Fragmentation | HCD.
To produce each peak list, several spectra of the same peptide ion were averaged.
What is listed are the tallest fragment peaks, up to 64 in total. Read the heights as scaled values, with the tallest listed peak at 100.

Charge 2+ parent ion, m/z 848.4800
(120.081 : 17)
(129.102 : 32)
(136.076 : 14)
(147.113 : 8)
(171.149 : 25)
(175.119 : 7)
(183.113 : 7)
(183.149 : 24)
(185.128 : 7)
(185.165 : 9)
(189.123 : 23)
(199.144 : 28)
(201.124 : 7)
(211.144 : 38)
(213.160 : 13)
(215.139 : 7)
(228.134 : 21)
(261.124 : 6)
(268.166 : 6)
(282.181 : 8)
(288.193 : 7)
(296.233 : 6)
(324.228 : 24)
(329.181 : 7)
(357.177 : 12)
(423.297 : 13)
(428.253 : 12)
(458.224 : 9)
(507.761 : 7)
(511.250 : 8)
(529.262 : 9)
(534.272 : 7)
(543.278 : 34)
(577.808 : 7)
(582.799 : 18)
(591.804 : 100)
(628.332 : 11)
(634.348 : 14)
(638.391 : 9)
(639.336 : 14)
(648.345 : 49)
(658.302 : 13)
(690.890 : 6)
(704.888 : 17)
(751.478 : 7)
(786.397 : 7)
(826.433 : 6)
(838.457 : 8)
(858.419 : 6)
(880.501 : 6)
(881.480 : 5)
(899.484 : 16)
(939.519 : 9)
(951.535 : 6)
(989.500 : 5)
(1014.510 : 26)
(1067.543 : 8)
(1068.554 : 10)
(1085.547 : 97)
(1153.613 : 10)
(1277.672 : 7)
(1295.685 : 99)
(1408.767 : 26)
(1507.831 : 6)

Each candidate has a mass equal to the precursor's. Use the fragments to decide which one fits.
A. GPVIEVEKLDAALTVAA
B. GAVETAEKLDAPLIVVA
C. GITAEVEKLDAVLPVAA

Answer: B, GAVETAEKLDAPLIVVA.

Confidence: high
Annotated peaks: internal VV-CO = 171.149, internal PL-CO = 183.149, internal IV-CO = 185.165, y2 = 189.123, internal VV = 199.144, internal PL = 211.144, internal IV = 213.160, b3 = 228.134, internal APL = 282.181, y3 = 288.193, internal PLI = 324.228, a4 = 329.181, b4 = 357.177, internal PLIV = 423.297, internal KLDA = 428.253, b5 = 458.224, b10++ = 507.761, b6-H2O = 511.250, b6 = 529.262, b11-H2O++ = 534.272, b11++ = 543.278, b12-H2O++ = 582.799, b12++ = 591.804, b13-H2O++ = 639.336, b13++ = 648.345, b7 = 658.302, b14++ = 704.888, b8 = 786.397, b9-H2O = 881.480, b9 = 899.484, b10 = 1014.510, b11-H2O = 1067.543, b11-H2O iso1 = 1068.554, b11 = 1085.547, b13-H2O = 1277.672, b13 = 1295.685, b14 = 1408.767, b15 = 1507.831